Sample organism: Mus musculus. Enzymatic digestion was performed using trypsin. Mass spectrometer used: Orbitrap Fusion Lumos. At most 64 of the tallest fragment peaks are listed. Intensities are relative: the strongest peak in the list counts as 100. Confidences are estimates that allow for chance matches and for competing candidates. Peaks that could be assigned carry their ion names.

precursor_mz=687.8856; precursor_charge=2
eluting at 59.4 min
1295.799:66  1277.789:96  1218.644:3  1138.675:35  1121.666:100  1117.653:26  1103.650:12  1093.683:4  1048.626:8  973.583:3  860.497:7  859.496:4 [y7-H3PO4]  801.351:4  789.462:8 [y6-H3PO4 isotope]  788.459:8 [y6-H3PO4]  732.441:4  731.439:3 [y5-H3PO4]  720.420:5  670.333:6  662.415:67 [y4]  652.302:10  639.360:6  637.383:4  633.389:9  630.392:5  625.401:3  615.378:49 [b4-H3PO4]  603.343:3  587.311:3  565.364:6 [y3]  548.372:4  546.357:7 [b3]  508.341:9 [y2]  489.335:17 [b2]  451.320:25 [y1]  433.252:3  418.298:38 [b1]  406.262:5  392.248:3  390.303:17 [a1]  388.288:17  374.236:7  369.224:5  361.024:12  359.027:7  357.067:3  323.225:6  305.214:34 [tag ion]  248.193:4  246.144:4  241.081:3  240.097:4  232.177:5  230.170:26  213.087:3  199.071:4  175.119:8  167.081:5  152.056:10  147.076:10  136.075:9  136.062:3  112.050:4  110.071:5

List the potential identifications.
[TMTpro]-LAGS[Phospho]PGGK[TMTpro], probability 99%

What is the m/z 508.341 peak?
At m/z 508.341: y2, corresponding to the last 2 residues (GK), charge 1+.

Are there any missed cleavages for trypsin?
There are none.

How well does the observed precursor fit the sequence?
The calculated value is m/z 687.8855, and the resulting error is +0.1 ppm.

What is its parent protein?
HEAT repeat-containing protein 5A (Heatr5a, Q5PRF0), residues 1701 to 1708.